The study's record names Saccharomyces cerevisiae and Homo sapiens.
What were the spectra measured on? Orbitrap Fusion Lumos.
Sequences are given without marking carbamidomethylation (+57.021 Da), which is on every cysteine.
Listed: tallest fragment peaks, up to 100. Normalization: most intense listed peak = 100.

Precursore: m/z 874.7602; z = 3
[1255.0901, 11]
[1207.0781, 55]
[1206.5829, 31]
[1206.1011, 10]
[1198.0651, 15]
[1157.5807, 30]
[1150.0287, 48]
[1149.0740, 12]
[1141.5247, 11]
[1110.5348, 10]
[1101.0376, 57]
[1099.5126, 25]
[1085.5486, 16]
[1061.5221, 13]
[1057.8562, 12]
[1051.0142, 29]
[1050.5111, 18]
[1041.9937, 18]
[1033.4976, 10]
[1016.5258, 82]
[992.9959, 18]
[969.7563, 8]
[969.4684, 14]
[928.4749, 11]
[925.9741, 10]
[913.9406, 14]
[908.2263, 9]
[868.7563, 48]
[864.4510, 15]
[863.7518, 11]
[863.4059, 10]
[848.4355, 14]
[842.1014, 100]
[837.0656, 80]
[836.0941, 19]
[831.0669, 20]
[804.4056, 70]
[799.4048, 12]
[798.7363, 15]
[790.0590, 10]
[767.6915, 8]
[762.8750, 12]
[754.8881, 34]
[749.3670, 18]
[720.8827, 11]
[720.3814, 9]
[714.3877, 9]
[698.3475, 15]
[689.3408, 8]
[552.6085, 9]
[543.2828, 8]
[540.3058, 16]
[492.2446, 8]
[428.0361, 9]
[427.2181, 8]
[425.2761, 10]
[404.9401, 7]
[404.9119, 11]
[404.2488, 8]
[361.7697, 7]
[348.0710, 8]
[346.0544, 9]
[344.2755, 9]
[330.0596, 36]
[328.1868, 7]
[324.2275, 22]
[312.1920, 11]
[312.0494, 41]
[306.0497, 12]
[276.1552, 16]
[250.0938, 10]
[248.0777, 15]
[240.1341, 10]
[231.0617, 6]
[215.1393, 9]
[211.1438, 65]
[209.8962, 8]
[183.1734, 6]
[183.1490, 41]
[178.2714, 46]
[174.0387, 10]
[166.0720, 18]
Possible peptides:
* LPLTDEQTAEGRKS[Phospho]PAVSEEKEK, probability 99%
Bond coverage: 12 of 22 | Order taken from the database: E6-E10, G11-K13, P15-A16, S18-E20, E22-K23
Peak annotations: {"276.1552": "y2", "404.2488": "y3", "749.3670": "y6", "848.4355": "y7", "1016.5258": "y9", "762.8750": "y13^2", "1041.9937": "y18^2", "1099.5126": "y19^2", "1150.0287": "y20^2", "1206.5829": "y21^2", "1255.0901": "y22^2", "837.0656": "y22^3", "211.1438": "b2", "324.2275": "b3", "425.2761": "b4", "540.3058": "b5", "720.3814": "b13^2", "1085.5486": "y10-98", "543.2828": "y10-98^2", "864.4510": "y16-98^2", "992.9959": "y18-98^2", "1050.5111": "y19-98^2", "1141.5247": "y20-17^2", "1157.5807": "y21-98^2", "1198.0651": "y21-17^2", "1206.1011": "y22-98^2", "754.8881": "b14-98^2", "183.1490": "a2", "842.1014": "prec-98^3", "868.7563": "prec-18^3", "215.1393": "internal LT", "312.1920": "internal PLT", "427.2181": "internal PLTD", "720.8827": "b13^2 iso1", "1051.0142": "y19-98^2 iso1", "1207.0781": "y21^2 iso1"}